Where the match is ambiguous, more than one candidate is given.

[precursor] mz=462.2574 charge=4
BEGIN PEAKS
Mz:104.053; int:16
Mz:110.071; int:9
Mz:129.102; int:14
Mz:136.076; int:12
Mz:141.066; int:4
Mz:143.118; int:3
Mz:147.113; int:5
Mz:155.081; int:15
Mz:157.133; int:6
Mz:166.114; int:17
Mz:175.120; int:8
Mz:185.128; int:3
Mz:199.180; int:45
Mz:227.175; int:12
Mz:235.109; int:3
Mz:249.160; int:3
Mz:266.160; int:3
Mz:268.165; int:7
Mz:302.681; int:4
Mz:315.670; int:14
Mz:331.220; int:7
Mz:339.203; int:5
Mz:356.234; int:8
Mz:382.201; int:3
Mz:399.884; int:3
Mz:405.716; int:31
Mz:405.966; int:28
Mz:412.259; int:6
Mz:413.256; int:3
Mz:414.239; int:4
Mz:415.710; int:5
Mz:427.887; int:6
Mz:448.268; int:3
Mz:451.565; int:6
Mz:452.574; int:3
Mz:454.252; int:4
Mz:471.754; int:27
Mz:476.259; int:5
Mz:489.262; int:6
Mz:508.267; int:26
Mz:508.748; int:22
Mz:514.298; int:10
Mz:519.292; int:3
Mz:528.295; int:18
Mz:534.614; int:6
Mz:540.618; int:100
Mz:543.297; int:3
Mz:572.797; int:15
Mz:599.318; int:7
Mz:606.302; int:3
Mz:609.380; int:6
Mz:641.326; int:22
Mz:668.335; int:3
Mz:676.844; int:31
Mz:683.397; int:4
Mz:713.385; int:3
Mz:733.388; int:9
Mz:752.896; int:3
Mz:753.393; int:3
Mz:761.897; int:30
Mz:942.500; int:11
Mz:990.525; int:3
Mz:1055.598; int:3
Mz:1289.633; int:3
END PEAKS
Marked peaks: 110.071 (H immonium) | 155.081 (int PG) | 157.133 (int IA-CO) | 166.114 (y2 2+) | 175.120 (y1) | 185.128 (int IA) | 199.180 (a2) | 227.175 (b2) | 266.160 (int HK) | 268.165 (int IPG) | 315.670 (y5 2+) | 331.220 (y2) | 339.203 (int PGIA) | 382.201 (y9 3+) | 405.716 (y14 4+) | 405.966 (y14 4+ M+1) | 415.710 (y7 2+) | 427.887 (y10 3+) | 451.565 (y11 3+) | 476.259 (int PGIAH) | 489.262 (y12 3+) | 508.267 (y13 3+) | 508.748 (y8 2+) | 540.618 (y14 3+) | 543.297 (y4) | 572.797 (y9 2+) | 641.326 (y10 2+) | 668.335 (y11-NH3 2+) | 676.844 (y11 2+) | 733.388 (y12 2+) | 752.896 (y13-H2O 2+) | 753.393 (y13-H2O 2+ M+1) | 761.897 (y13 2+)
Peptide matches:
* IIPGIAHKWAESPDRR - secure, 99%
Calculated monoisotopic mass: 1845.0009 Da
Precursor error: -0.2 ppm
Intensity explained: 72%
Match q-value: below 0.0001
From protein: Extracellular solute-binding protein family 5 (Amuc_1853, B2UN56)
Protein's organism: Akkermansia muciniphila
Measured neutral mass: 1845.000 Da

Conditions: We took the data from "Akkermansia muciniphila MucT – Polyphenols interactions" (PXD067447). Sample source (organism): Akkermansia muciniphila ATCC BAA-835. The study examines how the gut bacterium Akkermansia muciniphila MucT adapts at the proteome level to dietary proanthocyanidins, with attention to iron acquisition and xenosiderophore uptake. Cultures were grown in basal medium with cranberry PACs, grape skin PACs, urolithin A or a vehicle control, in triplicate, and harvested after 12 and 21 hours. Sample conditions: strain: MucT (ATCC BAA-835); material: cells; medium: basal medium; treatment: vehicle control; time: 21 h. The digesting enzyme was trypsin. Spectra from Orbitrap Exploris 480, fragmentation method HCD.